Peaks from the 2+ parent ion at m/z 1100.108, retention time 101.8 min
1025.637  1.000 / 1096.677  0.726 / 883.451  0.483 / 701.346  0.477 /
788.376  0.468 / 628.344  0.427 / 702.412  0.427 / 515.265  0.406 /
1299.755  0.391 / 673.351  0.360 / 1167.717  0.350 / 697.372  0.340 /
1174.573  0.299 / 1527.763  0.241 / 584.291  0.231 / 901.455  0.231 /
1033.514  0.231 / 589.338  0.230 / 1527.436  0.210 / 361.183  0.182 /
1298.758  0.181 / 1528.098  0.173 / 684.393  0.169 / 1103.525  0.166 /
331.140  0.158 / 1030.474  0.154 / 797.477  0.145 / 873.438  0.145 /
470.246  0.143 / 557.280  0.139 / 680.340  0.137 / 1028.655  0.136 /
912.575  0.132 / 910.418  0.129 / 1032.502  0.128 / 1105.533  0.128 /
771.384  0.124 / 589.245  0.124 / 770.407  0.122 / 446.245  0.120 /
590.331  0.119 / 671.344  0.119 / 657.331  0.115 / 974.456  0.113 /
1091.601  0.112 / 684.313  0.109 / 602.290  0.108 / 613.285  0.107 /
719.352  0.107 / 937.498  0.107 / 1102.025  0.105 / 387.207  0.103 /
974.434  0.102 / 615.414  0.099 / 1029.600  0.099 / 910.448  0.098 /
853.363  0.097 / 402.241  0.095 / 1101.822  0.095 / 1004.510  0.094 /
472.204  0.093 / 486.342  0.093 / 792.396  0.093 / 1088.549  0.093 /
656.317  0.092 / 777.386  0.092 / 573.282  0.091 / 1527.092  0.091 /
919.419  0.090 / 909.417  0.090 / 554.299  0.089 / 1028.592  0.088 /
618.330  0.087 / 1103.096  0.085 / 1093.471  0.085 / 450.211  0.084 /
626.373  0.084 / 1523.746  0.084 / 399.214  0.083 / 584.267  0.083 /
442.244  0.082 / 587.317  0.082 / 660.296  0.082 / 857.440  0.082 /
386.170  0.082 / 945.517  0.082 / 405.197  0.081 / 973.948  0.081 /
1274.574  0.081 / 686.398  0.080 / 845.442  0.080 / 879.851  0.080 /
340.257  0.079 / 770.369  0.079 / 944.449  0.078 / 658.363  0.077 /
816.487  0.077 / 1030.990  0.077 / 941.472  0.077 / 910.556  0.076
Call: AQMALWSIMAAPLILSVDLR
Confidence in the match: leaning
Lower-ranked matches: AQMAIWSIMAAPLILSVDLR (doubtful)
I/L variants: identical fragment masses.
Neutral mass: 2198.201 Da
Fragment assignments for the first candidate: b3 = 331.140; int. LIL = 340.257; int. IMAA = 387.207; b5 = 515.265; y5 = 589.338; a6 = 673.351; b6-NH3 = 684.313; y6-H2O = 684.393; b6 = 701.346; y6 = 702.412; b7-H2O = 770.369; b7 = 788.376; y7-H2O = 797.477; b8-H2O = 883.451; b8 = 901.455; y8-H2O = 910.556; a9 = 1004.510; y9 = 1025.637; b9 = 1032.502; precursor-NH3++ = 1091.601; y10 = 1096.677; b10 = 1103.525; y11 = 1167.717; b11 = 1174.573; y12 = 1298.758

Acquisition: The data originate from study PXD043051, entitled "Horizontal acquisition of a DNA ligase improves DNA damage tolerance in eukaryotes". The sample analysed here came from Adineta vaga. Recorded for this sample: material: whole animal soluble protein extract. Digest: trypsin. The experiment used timsTOF Pro as its mass spectrometer.